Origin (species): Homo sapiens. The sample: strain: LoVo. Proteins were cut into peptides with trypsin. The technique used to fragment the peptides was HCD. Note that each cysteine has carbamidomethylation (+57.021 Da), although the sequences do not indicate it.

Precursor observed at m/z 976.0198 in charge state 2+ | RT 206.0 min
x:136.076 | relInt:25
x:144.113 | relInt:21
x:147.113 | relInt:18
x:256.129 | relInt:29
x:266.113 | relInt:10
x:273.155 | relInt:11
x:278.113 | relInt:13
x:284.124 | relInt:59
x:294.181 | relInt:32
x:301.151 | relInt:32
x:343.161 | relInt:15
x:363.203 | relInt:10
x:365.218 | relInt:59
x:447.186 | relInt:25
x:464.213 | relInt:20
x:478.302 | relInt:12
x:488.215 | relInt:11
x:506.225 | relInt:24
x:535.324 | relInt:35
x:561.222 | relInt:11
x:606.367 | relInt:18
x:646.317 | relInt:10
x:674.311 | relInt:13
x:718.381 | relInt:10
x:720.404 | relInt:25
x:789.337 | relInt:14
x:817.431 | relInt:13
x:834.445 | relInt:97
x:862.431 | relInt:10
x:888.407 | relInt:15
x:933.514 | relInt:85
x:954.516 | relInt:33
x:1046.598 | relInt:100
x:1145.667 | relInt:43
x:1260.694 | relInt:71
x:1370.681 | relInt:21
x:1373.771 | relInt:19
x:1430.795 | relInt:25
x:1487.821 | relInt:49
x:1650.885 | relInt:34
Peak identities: {"147.113": "y(1)", "294.181": "y(2)", "365.218": "y(3)", "478.302": "y(4)", "535.324": "y(5)", "720.404": "y(7)", "834.445": "y(8)", "933.514": "y(9)", "1046.598": "y(10)", "1145.667": "y(11)", "1260.694": "y(12)", "1373.771": "y(13)", "1430.795": "y(14)", "1487.821": "y(15)", "1650.885": "y(16)", "301.151": "b(2)", "464.213": "b(3)", "284.124": "b(2)-NH3", "447.186": "b(3)-NH3", "674.311": "b(6)-NH3", "789.337": "b(7)-NH3", "888.407": "b(8)-NH3", "144.113": "a(1)", "273.155": "a(2)", "278.113": "int(YGG)", "343.161": "int(GGLD)", "136.076": "Imm-Y"}
Best hit: (carb)-KEYGGLDVLVNNAGIAFK [99%]
Chemical formula: C88H139N23O27
Monoisotopic mass: 1950.0211 Da
Precursor error: +2.0 ppm
Bond coverage: 15 of 17
Protein match: Carbonyl reductase [NADPH] 1 (CBR1, P16152)
Location: 79-96
Protein's organism: Homo sapiens
Measured neutral mass: 1950.025 Da